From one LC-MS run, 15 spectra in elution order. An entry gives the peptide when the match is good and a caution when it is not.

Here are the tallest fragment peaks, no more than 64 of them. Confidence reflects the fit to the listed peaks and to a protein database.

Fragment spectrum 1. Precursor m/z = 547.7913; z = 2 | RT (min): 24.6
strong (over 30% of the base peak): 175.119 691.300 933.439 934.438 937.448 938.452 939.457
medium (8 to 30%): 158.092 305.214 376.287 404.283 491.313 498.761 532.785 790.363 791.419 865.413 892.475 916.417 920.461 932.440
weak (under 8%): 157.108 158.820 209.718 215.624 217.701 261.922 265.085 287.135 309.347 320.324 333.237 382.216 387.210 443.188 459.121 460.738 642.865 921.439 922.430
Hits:
* (+304.21)-VSSGS(-18.01)SER 0.40
* (+304.21)-VSSGSS(-18.01)ER 0.40
* (+304.21)-VSS(-18.01)GSSER 0.10
The site of the modification is ambiguous.
Annotated peaks, assuming the first: y1-H2O (157.108), y1-NH3 (158.092), y1 (175.119), y2-NH3 (287.135), cleaved tag (305.214), a1 (376.287), b1 (404.283), y4-NH3 (443.188), b2 (491.313), y7 (691.300), b6 (791.419), b7 (920.461)

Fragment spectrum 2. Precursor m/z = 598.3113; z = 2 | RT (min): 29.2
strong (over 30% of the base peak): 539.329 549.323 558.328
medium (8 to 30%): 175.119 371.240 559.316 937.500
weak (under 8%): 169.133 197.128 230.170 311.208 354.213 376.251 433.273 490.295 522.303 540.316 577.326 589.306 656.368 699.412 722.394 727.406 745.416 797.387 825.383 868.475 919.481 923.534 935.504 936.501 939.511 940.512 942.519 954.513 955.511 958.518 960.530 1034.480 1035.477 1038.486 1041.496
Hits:
* (+304.21)-AGGS(+79.97)PAPVR 0.99
Annotated peaks: int(PV-CO) (169.133), y1 (175.119), int(PV) (197.128), y3-NH3 (354.213), y3 (371.240), b1 (376.251), b2 (433.273), b3 (490.295), y5-NH3 (522.303), y5 (539.329), precursor-H3PO4 2+ (549.323), b4-H3PO4 (559.316), precursor-H2O 2+ (589.306), b5-H3PO4 (656.368), y8-H3PO4 (722.394), b6-H3PO4 (727.406), a6 (797.387), b6 (825.383), b8-H3PO4 (923.534)

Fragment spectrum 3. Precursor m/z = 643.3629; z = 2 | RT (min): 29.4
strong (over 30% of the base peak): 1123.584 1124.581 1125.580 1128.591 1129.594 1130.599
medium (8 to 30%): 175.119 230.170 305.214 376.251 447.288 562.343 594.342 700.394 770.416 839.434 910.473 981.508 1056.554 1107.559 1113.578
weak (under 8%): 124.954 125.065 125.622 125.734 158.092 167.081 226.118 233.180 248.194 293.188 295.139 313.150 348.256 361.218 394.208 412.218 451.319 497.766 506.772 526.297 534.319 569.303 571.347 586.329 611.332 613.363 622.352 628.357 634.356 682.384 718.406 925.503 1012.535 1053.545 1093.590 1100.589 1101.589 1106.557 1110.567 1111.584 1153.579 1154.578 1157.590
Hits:
* (+304.21)-AAS(-18.01)PSPQSVR 0.60
* (+304.21)-AASPS(-18.01)PQSVR 0.25
The site of the modification is ambiguous.
Annotated peaks, assuming the first: y1-NH3 (158.092), y1 (175.119), int(SPQ-H2O) (295.139), cleaved tag (305.214), int(SPQ) (313.150), a1 (348.256), y3 (361.218), b1 (376.251), int(PQSV) (412.218), b2 (447.288), y5-NH3 (569.303), y5 (586.329), b4 (613.363), precursor-H2O 2+ (634.356), b5-H2O (682.384), b5 (700.394), y7 (770.416), y8 (839.434), y9 (910.473), b7 (925.503), b8 (1012.535), b9-H2O (1093.590)

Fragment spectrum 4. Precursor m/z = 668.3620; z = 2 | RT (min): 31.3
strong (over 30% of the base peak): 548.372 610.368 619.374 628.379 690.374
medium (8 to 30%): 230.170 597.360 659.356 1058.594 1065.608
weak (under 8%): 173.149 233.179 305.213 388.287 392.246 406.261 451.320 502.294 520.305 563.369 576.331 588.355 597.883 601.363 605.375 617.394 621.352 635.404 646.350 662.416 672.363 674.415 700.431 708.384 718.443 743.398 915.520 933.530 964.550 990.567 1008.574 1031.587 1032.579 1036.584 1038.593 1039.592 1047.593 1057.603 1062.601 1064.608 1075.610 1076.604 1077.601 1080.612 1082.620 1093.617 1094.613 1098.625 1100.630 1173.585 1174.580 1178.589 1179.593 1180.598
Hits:
* (+304.21)-GGTTS(+79.97)PK(+304.21) 0.85
* (+304.21)-GGTT(+79.97)SPK(+304.21) 0.10
The site of the modification is ambiguous.
Annotated peaks, assuming the first: cleaved tag (305.213), y1 (451.320), b3-H2O (502.294), b3 (520.305), y2 (548.372), y3-H3PO4 (617.394), precursor-H3PO4 2+ (619.374), b4 (621.352), precursor-H2O 2+ (659.356), b5-H3PO4 (690.374), y4-H3PO4 (718.443)

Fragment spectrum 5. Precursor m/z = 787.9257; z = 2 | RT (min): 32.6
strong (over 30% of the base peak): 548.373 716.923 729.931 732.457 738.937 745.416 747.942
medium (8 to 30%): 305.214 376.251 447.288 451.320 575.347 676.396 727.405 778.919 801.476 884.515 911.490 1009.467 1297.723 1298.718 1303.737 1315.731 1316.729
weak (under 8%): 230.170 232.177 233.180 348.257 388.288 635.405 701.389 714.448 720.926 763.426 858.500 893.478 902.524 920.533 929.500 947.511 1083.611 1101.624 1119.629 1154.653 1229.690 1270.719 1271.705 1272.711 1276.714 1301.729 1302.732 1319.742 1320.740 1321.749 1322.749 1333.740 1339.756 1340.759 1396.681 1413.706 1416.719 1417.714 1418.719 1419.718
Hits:
* (+304.21)-AAQTS(+79.97)PSPK(+304.21) 0.99
Annotated peaks: cleaved tag (305.214), a1 (348.257), b1 (376.251), b2 (447.288), y1 (451.320), y2 (548.373), b3 (575.347), y3 (635.405), b4 (676.396), y4-H2O (714.448), y4 (732.457), precursor-H3PO4 2+ (738.937), b5-H3PO4 (745.416), precursor-H2O 2+ (778.919), y5-H3PO4 (801.476), y6-H3PO4 (902.524), b7-H3PO4 (929.500), b7-H2O (1009.467), y8-H3PO4 (1101.624)

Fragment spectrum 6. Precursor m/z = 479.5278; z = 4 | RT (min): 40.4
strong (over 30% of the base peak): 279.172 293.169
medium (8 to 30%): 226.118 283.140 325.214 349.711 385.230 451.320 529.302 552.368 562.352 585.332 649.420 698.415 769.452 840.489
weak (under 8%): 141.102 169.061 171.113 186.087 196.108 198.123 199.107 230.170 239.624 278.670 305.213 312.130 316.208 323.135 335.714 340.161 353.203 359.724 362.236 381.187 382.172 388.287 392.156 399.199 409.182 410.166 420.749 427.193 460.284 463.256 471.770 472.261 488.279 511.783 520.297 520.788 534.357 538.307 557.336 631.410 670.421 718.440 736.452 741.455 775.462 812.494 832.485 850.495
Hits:
* (+304.21)-GGS(-18.01)PLAAPQGGSPTK(+304.21) 0.85
Annotated peaks: int(PT-CO) (171.113), int(QG) (186.087), int(PQ-CO) (198.123), int(PT) (199.107), int(PQ) (226.118), int(PQG) (283.140), cleaved tag (305.213), y3-H2O 2+ (316.208), y3 2+ (325.214), int(PQGG) (340.161), y4-H2O 2+ (359.724), b1 (362.236), int(PQGGS) (427.193), y1 (451.320), a3 (460.284), b3 (488.279), y8-H2O 2+ (529.302), y2-H2O (534.357), y8 2+ (538.307), y2 (552.368), a4 (557.336), b4 (585.332), y3-H2O (631.410), y3 (649.420), a5 (670.421), b5 (698.415), y4-H2O (718.440), y4 (736.452), a6 (741.455), b6 (769.452), y5-H2O (775.462), a7 (812.494), y6-H2O (832.485), b7 (840.489), y6 (850.495)

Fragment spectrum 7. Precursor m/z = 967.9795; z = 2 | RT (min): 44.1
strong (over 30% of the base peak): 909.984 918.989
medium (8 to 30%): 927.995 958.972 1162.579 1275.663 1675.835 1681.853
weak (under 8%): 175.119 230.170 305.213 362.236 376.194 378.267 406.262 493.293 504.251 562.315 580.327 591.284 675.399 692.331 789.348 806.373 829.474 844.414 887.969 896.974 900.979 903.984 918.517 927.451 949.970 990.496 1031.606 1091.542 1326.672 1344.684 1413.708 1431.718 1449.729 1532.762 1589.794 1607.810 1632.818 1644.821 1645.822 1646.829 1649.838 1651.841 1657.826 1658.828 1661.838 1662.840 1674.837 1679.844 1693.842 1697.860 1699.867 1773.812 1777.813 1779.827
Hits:
* (+304.21)-TSS(+79.97)IATALNTSGAGGSR 0.98
Annotated peaks: y1 (175.119), cleaved tag (305.213), y4 (376.194), a1 (378.267), b1 (406.262), b2 (493.293), y6 (504.251), b3-H3PO4 (562.315), y7 (591.284), b4-H3PO4 (675.399), y8 (692.331), y9-NH3 (789.348), y9 (806.373), b5 (844.414), b7-H3PO4 (918.517), precursor-H3PO4 2+ (918.989), b6-H2O (927.451), precursor-H2O 2+ (958.972), y11 (990.496), b8-H3PO4 (1031.606), y12 (1091.542), y13 (1162.579), y14 (1275.663), b10-H2O (1326.672)

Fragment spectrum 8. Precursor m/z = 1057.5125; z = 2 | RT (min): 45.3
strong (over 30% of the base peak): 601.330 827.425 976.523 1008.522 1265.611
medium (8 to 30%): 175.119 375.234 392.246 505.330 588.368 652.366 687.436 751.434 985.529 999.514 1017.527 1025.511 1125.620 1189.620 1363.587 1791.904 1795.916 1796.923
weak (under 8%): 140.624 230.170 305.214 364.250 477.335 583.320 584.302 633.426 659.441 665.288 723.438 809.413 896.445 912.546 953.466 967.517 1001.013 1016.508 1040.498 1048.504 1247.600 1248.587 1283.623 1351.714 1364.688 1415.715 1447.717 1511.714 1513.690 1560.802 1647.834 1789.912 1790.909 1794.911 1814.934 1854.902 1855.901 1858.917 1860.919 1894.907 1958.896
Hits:
* (+304.21)-SLM(+15.99)VPQSGS(+79.97)PEPESIR 0.98
Annotated peaks: y1 (175.119), cleaved tag (305.214), a1 (364.250), y3 (375.234), b1 (392.246), a2 (477.335), b2 (505.330), y5-H2O (583.320), y5-NH3 (584.302), b3-CH4SO (588.368), y5 (601.330), b3 (652.366), b4-CH4SO (687.436), a4 (723.438), b4 (751.434), y7-H2O (809.413), y7 (827.425), y8-H3PO4 (896.445), b6-CH4SO (912.546), y9-H3PO4 (953.466), precursor-H3PO4 2+ (1008.522), precursor-CH4SO 2+ (1025.511), y10-H3PO4 (1040.498), precursor-H2O 2+ (1048.504), b9-H3PO4 (1189.620), y12-H3PO4 (1265.611), y12 (1363.587), y13-H3PO4 (1364.688), b11-H3PO4 (1415.715), y14-H3PO4 (1511.714), b11 (1513.690)

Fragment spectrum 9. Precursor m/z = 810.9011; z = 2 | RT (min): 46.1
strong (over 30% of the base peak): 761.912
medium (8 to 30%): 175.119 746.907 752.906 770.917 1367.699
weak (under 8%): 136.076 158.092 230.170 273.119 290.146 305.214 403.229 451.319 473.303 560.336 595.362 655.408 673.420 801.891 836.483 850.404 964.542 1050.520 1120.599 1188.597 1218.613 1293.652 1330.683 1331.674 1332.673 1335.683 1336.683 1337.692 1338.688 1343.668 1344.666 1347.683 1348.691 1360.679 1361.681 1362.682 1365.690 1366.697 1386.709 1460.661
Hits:
* (+304.21)-PASLYQS(+79.97)SIDR 0.60
* (+304.21)-PASLYQSS(+79.97)IDR 0.40
The site of the modification is ambiguous.
Annotated peaks, assuming the first: immonium Y (136.076), y1-NH3 (158.092), y1 (175.119), y2-NH3 (273.119), y2 (290.146), cleaved tag (305.214), y3 (403.229), b2 (473.303), b3 (560.336), b4-H2O (655.408), b4 (673.420), precursor-H3PO4 2+ (761.912), precursor-H2O 2+ (801.891), b5 (836.483), y7-H3PO4 (850.404), b6 (964.542), y9-H3PO4 (1050.520), b8-H3PO4 (1120.599)

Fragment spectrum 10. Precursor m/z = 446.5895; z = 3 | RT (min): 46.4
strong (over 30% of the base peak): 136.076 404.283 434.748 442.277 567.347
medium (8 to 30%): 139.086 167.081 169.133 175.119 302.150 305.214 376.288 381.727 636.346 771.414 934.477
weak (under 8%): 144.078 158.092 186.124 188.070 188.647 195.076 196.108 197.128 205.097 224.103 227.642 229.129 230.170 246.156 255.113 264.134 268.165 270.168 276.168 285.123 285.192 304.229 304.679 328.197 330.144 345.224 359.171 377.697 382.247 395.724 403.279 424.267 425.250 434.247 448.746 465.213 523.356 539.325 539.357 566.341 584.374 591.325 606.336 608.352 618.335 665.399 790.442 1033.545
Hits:
* (+304.21)-VYYS(-18.01)PPVAR 0.90
Annotated peaks: immonium Y (136.076), int(S(-18.01)P-CO) (139.086), y1-NH3 (158.092), int(S(-18.01)P) (167.081), int(PV-CO) (169.133), y1 (175.119), int(PV) (197.128), y2-NH3 (229.129), y2 (246.156), int(S(-18.01)PP) (264.134), int(PVA) (268.165), y5 2+ (270.168), y6 2+ (304.679), cleaved tag (305.214), y3-NH3 (328.197), int(YS(-18.01)P) (330.144), y3 (345.224), a1 (376.288), y7-NH3 2+ (377.697), b1 (404.283), y4-H2O (424.267), y4-NH3 (425.250), y4 (442.277), y5 (539.325), a2 (539.357), b2 (567.347), y6-NH3 (591.325), y6 (608.352), y7 (771.414), y8 (934.477)

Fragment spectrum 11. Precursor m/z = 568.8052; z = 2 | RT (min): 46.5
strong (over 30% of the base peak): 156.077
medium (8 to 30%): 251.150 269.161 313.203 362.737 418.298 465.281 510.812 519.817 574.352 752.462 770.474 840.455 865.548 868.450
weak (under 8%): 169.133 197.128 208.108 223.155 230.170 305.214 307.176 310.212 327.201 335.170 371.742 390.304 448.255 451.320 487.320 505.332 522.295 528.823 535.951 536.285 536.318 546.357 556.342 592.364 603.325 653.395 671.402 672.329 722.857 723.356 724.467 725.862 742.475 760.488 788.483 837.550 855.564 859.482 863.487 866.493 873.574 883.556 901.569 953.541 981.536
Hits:
* (+304.21)-LSS(+79.97)PVLH 0.98
Annotated peaks: y1 (156.077), int(PV-CO) (169.133), int(PV) (197.128), y2-H2O (251.150), y2 (269.161), cleaved tag (305.214), int(PVL) (310.212), a1 (390.304), b1 (418.298), y4 (465.281), b2-H2O (487.320), b2 (505.332), precursor-H3PO4 2+ (519.817), b3-H3PO4 (574.352), b4-H3PO4 (671.402), b3 (672.329), b5-H3PO4 (770.474), a5 (840.455), b5 (868.450), b6-H3PO4 (883.556), a6 (953.541), b6 (981.536)

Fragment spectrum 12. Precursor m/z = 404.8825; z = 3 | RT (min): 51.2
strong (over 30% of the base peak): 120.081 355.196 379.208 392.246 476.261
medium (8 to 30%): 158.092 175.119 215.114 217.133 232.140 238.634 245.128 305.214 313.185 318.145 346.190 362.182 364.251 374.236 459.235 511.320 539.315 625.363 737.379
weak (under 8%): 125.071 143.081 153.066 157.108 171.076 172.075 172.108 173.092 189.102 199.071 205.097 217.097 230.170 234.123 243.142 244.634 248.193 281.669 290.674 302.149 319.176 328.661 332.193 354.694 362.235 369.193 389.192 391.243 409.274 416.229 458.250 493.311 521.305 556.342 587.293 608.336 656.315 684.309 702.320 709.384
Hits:
* (+304.21)-SFS(-18.01)EPFGR 0.85
* (+304.21)-SFSE(-18.01)PFGR 0.05
The site of the modification is ambiguous.
Annotated peaks, assuming the first: immonium F (120.081), y1-H2O (157.108), y1-NH3 (158.092), int(S(-18.01)E-CO) (171.076), y1 (175.119), int(FS(-18.01)-CO) (189.102), int(S(-18.01)E) (199.071), int(FG) (205.097), y2-NH3 (215.114), int(FS(-18.01)) (217.097), int(PF-CO) (217.133), y2 (232.140), y4 2+ (238.634), int(PF) (245.128), int(PFG) (302.149), cleaved tag (305.214), y6-H2O 2+ (328.661), y3-NH3 (362.182), a1 (364.251), y3 (379.208), b1 (392.246), y4-H2O (458.250), y4-NH3 (459.235), y4 (476.261), a2 (511.320), b2-H2O (521.305), b2 (539.315), y5-H2O (587.293), b3 (608.336), y6-H2O (656.315), a4 (709.384), b4 (737.379)

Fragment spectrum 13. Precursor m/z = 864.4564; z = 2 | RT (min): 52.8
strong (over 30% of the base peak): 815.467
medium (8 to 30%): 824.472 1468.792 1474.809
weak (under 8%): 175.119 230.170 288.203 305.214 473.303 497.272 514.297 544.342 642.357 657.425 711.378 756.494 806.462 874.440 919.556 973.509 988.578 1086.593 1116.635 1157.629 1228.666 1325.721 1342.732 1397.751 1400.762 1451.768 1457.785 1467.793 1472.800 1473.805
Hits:
* (+304.21)-PAALVYS(+79.97)QPEIR 0.99
Annotated peaks: y1 (175.119), y2 (288.203), cleaved tag (305.214), b2 (473.303), y4-NH3 (497.272), y4 (514.297), b3 (544.342), y5 (642.357), b4 (657.425), y6-H3PO4 (711.378), b5 (756.494), precursor-H3PO4 2+ (815.467), y7-H3PO4 (874.440), b6 (919.556), y8-H3PO4 (973.509), b7-H3PO4 (988.578), y9-H3PO4 (1086.593), b8-H3PO4 (1116.635), y10-H3PO4 (1157.629), y11-H3PO4 (1228.666), b10-H3PO4 (1342.732)

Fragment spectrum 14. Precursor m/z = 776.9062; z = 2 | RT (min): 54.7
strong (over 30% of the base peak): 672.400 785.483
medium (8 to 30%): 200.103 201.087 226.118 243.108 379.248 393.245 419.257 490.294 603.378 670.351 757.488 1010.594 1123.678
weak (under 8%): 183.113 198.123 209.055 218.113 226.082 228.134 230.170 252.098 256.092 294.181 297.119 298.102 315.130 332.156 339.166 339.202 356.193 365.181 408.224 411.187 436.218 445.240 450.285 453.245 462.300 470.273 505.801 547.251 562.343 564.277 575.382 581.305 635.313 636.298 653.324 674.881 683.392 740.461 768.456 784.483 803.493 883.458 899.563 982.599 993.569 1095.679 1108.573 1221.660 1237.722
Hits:
* (+304.21)-NAIS(+79.97)LPQLNQA 0.99
Annotated peaks: int(PQ-CO) (198.123), y2-H2O (200.103), y2-NH3 (201.087), y2 (218.113), int(PQ) (226.118), int(LN) (228.134), int(NQ) (243.108), y3-NH3 (315.130), y3 (332.156), int(LPQ) (339.202), int(QLN) (356.193), b1 (419.257), y4 (445.240), int(PQLN) (453.245), a2 (462.300), b2 (490.294), a3 (575.382), int(PQLNQ) (581.305), b3 (603.378), y6-NH3 (653.324), y6 (670.351), b4-H3PO4 (672.400), b5-H3PO4 (785.483), b5 (883.458), b7-H3PO4 (1010.594), b7 (1108.573), b8-H3PO4 (1123.678), b8 (1221.660), b9-H3PO4 (1237.722)

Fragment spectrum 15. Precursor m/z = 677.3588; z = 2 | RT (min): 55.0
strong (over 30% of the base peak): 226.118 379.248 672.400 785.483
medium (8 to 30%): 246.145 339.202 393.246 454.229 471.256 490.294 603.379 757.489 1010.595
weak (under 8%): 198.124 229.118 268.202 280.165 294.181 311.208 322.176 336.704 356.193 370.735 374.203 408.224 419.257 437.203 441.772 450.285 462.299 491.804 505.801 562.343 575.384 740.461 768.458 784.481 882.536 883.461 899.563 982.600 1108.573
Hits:
* (+304.21)-NAIS(+79.97)LPQLN 0.99
Annotated peaks: int(PQ-CO) (198.124), int(PQ) (226.118), y2-NH3 (229.118), y2 (246.145), int(LPQ) (339.202), y3-H2O (356.193), y3 (374.203), b1 (419.257), y4-NH3 (454.229), a2 (462.299), y4 (471.256), b2 (490.294), a3 (575.384), b3 (603.379), b4-H3PO4 (672.400), b5-H3PO4 (785.483), b6-H3PO4 (882.536), b5 (883.461), b7-H3PO4 (1010.595), b7 (1108.573)

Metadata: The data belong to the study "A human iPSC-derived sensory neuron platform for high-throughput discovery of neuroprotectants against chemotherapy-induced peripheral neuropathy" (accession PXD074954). The origin of the sample is Homo sapiens. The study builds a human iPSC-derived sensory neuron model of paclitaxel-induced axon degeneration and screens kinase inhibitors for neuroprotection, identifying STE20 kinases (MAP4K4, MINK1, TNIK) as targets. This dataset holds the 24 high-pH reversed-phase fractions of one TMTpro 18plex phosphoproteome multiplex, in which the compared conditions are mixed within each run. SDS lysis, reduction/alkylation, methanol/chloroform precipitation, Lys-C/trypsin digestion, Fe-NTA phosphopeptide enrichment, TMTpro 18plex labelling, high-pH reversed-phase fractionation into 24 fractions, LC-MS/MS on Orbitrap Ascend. Peptides were generated by digestion with trypsin. Spectra were acquired by HCD fragmentation; the instrument was Orbitrap Ascend.